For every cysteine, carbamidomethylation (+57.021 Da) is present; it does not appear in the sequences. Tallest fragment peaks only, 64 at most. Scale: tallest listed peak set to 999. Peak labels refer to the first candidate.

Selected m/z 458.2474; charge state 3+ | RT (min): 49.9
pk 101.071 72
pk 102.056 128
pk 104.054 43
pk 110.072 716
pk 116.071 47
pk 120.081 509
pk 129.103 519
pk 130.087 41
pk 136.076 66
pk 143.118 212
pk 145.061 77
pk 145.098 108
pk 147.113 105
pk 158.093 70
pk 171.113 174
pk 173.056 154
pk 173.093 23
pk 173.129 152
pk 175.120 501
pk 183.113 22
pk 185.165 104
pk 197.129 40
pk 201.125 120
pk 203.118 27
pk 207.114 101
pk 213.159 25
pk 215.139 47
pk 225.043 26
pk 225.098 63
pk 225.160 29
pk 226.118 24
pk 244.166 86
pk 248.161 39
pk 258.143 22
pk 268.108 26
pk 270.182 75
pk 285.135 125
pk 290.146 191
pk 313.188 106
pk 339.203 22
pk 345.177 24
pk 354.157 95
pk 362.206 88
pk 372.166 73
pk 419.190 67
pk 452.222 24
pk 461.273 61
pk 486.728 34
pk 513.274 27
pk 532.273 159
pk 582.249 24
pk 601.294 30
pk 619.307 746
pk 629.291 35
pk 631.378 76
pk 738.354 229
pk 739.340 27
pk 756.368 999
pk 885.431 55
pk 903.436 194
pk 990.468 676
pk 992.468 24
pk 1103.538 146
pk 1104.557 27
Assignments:
175.120 → y1 +R
290.146 → y2 +D
419.190 → y3 +E
532.273 → y4 +L
619.307 → y5 +S
756.368 → y6 +H
903.436 → y7 +F
452.222 → y7^2
990.468 → y8 +S
171.113 → b2 +LG
270.182 → b3 +V
158.093 → y1-17
601.294 → y5-18
738.354 → y6-18
739.340 → y6-17
885.431 → y7-18
486.728 → y8-18^2
143.118 → a2
173.129 → int IS-28
183.113 → int IS-18
185.165 → int VI-28
201.125 → int IS
213.159 → int VI
225.098 → int HS
285.135 → int FH
354.157 → int SFH-18
372.166 → int SFH
102.056 → imm E
110.072 → imm H
120.081 → imm F
Proposed peptide: LGVISFHSLEDR
ID confidence: near certain
Close rivals: nothing close
PTMs: none
Chemical formula: C61H97N17O19
Precursor mass error: +4.2 ppm
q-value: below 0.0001
Observed mass: 1371.720 Da
Order not fixed by the main ion series: L1-G2

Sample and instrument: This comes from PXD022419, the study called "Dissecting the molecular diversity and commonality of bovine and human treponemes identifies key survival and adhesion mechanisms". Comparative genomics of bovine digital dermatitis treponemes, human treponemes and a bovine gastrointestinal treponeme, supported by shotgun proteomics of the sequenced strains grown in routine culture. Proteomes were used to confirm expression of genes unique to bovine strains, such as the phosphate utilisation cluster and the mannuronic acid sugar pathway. The sample: material: cell pellet. Digest: trypsin. Data acquired on Q Exactive.